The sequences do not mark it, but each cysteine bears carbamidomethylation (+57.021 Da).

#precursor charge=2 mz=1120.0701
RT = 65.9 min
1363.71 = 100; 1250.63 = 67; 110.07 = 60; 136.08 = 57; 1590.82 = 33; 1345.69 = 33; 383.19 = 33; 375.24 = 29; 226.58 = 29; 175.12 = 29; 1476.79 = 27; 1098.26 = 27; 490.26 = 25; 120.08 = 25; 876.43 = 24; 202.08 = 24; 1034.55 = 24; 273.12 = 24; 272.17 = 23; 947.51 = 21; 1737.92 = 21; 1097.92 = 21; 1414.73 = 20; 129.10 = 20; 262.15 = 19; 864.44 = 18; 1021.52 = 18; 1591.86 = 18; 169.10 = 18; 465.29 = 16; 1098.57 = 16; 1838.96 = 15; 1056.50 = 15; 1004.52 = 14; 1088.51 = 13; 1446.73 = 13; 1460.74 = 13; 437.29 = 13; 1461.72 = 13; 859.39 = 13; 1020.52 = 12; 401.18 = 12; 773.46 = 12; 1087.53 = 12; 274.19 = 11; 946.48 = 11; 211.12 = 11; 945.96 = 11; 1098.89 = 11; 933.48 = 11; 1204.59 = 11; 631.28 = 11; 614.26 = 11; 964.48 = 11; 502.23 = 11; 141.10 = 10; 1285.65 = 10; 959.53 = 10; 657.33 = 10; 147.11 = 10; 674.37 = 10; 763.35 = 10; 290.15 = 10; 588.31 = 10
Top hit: SNAQTFNILESSSSGLIDTVR
Reliability: 99%
Not ruled out: -
Calculated monoisotopic mass: 2238.1128 Da
Matched intensity: 46%
Backbone bonds with an ion: 15 of 20
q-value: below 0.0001
Residues the ladder does not order: S1-N2, E10-S11, G15-I17
Labelled peaks: {"120.08": "immonium F", "175.12": "y1", "202.08": "b2", "273.12": "b3", "274.19": "y2", "375.24": "y3", "401.18": "b4", "490.26": "y4", "502.23": "b5", "631.28": "b6-H2O", "763.35": "b7", "773.46": "y7", "859.39": "b8-NH3", "876.43": "b8", "947.51": "y9", "1034.55": "y10", "1250.63": "y12", "1345.69": "y13-H2O", "1363.71": "y13", "1476.79": "y14", "1590.82": "y15", "1737.92": "y16", "1838.96": "y17"}

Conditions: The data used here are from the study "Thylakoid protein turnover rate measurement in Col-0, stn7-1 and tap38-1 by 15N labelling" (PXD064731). Sampled organism(s): Arabidopsis thaliana. Experimental condition: strain: Col-0; genotype: wild type; treatment: 15N metabolic labelling. Proteins were proteolysed with trypsin. Fragmentation was carried out by HCD, with Orbitrap Exploris 240 as the instrument.